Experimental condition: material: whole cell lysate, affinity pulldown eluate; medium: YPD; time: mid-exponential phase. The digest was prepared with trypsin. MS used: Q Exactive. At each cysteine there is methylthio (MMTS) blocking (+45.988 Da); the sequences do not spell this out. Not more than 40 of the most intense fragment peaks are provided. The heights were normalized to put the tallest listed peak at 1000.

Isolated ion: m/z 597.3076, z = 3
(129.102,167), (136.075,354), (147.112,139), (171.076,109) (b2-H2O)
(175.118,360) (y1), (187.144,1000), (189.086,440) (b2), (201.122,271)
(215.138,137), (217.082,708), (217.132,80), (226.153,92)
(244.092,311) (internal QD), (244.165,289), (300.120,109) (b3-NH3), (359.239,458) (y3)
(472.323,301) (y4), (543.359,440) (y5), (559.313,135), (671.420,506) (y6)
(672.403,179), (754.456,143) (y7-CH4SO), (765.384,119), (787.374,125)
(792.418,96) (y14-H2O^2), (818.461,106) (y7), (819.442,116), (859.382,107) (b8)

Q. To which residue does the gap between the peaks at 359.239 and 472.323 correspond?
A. Gap: 113.084 | Match: leucine or isoleucine (L/I) | Residue mass: 113.084

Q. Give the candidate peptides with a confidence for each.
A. STQDLADQLM(ox)QAIAIR
Certainty: confident

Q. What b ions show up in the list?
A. b2 and b8.

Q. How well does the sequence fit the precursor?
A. The calculated m/z equals 597.3086; accordingly, the error equals -1.7 ppm.

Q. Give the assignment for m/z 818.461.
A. m/z 818.461 is identified as y7, representing the last 7 residues (MQAIAIR), charge 1+.

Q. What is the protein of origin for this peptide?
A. General negative regulator of transcription subunit 1 (CDC39, P25655), residues 1209 to 1224.